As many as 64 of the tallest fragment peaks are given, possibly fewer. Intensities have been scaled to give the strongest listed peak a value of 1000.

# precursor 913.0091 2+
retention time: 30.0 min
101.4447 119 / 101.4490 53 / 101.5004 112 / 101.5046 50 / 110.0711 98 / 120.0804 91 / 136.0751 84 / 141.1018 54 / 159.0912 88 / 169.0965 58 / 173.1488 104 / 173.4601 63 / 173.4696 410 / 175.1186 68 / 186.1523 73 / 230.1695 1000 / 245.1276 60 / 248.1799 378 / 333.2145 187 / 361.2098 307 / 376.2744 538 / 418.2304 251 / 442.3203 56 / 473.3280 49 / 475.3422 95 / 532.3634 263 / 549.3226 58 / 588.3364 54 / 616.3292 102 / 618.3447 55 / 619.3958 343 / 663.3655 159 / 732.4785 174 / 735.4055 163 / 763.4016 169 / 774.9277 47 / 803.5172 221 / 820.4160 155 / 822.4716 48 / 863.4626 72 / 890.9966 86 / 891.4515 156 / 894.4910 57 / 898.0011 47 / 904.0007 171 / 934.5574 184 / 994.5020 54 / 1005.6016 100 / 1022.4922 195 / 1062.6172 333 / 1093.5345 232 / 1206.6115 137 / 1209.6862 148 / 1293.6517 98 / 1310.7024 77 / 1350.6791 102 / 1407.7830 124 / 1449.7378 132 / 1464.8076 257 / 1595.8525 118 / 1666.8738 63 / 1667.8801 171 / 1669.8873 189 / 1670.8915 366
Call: [TMT6plex]-MGPTFGAMALSGVK[TMT6plex] (confidence 0.99)
Modified residues: a TMT 6/10/11-plex tag on the N-terminus and a TMT 6/10/11-plex tag on K14
Formula: C76[13C]8H139N17[15N]2O21S2
Theoretical neutral mass: 1824.0043 Da
Explained intensity: 65%
Bond coverage: 12 of 13
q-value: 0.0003
Protein match: Thiamine thiazole synthase (CTHT_0017160, G0S2G6)
Location: 299-312
Ion assignments:
101.4447 119 n/a / 101.4490 53 n/a / 101.5004 112 n/a / 101.5046 50 n/a / 110.0711 98 n/a / 120.0804 91 immonium F / 136.0751 84 n/a / 141.1018 54 n/a / 159.0912 88 n/a / 169.0965 58 n/a / 173.1488 104 n/a / 173.4601 63 n/a / 173.4696 410 n/a / 175.1186 68 n/a / 186.1523 73 n/a / 230.1695 1000 cleaved tag / 245.1276 60 n/a / 248.1799 378 n/a / 333.2145 187 a1 / 361.2098 307 b1 / 376.2744 538 y1 / 418.2304 251 b2 / 442.3203 56 n/a / 473.3280 49 n/a / 475.3422 95 y2 / 532.3634 263 y3 / 549.3226 58 n/a / 588.3364 54 a4 / 616.3292 102 b4 / 618.3447 55 n/a / 619.3958 343 y4 / 663.3655 159 n/a / 732.4785 174 y5 / 735.4055 163 a5 / 763.4016 169 b5 / 774.9277 47 n/a / 803.5172 221 y6 / 820.4160 155 b6 / 822.4716 48 n/a / 863.4626 72 a7 / 890.9966 86 n/a / 891.4515 156 b7 / 894.4910 57 n/a / 898.0011 47 n/a / 904.0007 171 precursor-H2O(2+) / 934.5574 184 y7 / 994.5020 54 a8 / 1005.6016 100 y8 / 1022.4922 195 b8 / 1062.6172 333 y9 / 1093.5345 232 b9 / 1206.6115 137 b10 / 1209.6862 148 y10 / 1293.6517 98 b11 / 1310.7024 77 n/a / 1350.6791 102 b12 / 1407.7830 124 y12 / 1449.7378 132 b13 / 1464.8076 257 y13 / 1595.8525 118 n/a / 1666.8738 63 n/a / 1667.8801 171 n/a / 1669.8873 189 n/a / 1670.8915 366 n/a

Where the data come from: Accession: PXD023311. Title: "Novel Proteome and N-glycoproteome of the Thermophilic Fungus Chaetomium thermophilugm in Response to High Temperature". The sample material stems from Thermochaetoides thermophila. The sample: strain: CGMCC 3.17990; material: mycelium; medium: CCM medium; time: 3 days growth; temperature: 30, 50 and 55 °C mixed in one TMT set; fraction: 13. The enzyme used for digestion was trypsin. The spectra come from Q Exactive Plus, and fragmentation was by HCD.